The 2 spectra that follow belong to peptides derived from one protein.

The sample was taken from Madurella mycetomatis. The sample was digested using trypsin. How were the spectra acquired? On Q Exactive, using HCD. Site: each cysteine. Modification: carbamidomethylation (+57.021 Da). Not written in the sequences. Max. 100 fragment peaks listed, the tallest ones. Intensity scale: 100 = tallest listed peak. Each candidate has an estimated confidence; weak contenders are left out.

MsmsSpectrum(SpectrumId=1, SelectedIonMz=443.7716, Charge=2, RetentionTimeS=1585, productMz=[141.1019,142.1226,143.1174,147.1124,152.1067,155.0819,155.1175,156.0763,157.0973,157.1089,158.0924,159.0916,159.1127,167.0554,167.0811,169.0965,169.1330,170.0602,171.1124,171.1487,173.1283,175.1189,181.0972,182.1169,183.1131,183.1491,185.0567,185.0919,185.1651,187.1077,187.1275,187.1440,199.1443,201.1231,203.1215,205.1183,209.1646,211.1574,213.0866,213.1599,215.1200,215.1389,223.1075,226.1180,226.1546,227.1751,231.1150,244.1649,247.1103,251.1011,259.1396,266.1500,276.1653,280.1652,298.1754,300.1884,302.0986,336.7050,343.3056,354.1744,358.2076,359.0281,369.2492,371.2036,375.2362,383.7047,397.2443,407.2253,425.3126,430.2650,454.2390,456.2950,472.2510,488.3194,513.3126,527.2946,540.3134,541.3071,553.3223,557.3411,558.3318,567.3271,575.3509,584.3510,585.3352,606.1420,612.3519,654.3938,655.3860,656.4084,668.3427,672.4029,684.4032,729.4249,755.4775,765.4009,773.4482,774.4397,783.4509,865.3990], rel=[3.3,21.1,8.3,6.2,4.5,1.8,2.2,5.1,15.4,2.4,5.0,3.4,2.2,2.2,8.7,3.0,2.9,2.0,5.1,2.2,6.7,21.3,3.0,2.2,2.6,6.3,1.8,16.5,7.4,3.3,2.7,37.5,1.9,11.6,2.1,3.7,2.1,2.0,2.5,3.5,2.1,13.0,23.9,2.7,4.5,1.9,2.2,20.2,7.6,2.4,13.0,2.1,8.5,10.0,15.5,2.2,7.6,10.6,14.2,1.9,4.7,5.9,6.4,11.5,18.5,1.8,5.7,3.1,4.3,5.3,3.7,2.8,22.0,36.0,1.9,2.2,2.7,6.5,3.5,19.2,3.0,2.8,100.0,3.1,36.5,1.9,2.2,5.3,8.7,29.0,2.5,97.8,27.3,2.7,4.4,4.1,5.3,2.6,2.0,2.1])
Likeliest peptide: ITPSLVTR
Match confidence: confident
Matched peaks:
  157.10 int PS-CO
  157.11 y1-H2O
  158.09 y1-NH3
  167.08 int PS-H2O
  173.13 int SL-CO
  175.12 y1
  183.11 int SL-H2O
  185.09 int PS
  185.17 int LV-CO
  187.14 a2
  201.12 int SL
  213.16 int LV
  215.14 b2
  259.14 y2-NH3
  276.17 y2
  280.17 int PSL-H2O
  298.18 int PSL
  336.71 y6²⁺
  358.21 y3-NH3
  375.24 y3
  397.24 int PSLV
  488.32 y4
  557.34 y5-H2O
  575.35 y5
  654.39 y6-H2O
  672.40 y6
  773.45 y7

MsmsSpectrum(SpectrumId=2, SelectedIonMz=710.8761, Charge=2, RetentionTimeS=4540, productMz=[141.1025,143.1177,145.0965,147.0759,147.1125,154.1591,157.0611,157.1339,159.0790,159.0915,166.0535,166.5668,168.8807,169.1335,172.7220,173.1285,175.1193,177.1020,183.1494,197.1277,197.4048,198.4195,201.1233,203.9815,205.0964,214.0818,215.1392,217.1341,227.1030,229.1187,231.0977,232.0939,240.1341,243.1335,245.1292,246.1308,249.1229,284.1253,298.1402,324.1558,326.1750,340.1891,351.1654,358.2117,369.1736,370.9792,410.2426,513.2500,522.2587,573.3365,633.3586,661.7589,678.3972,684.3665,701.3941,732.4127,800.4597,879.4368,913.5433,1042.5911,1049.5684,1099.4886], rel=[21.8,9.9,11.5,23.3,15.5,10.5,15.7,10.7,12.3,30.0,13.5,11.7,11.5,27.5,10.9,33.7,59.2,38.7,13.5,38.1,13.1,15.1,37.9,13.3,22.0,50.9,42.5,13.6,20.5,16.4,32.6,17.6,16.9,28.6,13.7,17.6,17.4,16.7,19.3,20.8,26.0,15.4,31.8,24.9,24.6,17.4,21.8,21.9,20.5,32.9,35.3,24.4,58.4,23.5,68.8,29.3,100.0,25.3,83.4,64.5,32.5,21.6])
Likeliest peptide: SSGFEIVQGLLDR
Match confidence: confident
Matched peaks:
  147.08 a2
  157.06 b2-H2O
  175.12 y1
  214.08 b3-H2O
  232.09 b3
  573.34 y5
  684.37 y6-NH3
  701.39 y6
  800.46 y7
  913.54 y8
  1042.59 y9

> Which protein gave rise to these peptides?
phenylalanine--tRNA ligase (MMYC01_205597, A0A175VYR4).

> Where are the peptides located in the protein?
ITPSLVTR (290-297), SSGFEIVQGLLDR (498-510).

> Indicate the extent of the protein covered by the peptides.
They account for 21 of the protein's 595 residues (4%).